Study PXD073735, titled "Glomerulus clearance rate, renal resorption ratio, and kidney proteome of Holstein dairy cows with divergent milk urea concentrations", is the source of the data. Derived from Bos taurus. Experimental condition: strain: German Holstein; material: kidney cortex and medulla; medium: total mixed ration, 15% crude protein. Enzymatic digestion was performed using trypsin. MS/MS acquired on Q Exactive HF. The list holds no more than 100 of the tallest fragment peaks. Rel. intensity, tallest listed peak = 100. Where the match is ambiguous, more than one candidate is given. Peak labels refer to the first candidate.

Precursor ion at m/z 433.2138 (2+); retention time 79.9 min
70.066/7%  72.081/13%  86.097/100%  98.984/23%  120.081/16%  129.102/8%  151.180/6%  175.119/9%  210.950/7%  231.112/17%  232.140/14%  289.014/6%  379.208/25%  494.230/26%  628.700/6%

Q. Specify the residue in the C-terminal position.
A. R, that is, arginine.

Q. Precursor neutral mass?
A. Taking the proton mass 1.00728 off the m/z and then multiplying by 2 gives 864.413 Da.

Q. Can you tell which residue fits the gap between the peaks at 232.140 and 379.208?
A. Between the peaks lies a gap of 147.068, matching phenylalanine (F), for which the residue mass is 147.068.

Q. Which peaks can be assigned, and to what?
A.
- immonium L/I, 86.097
- y4, 494.230
- y3, 379.208
- a2, 231.112
- immonium F, 120.081
- y2, 232.140
- y1, 175.119

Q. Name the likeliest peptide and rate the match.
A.
1) (pyro)-QFLDFGR 98%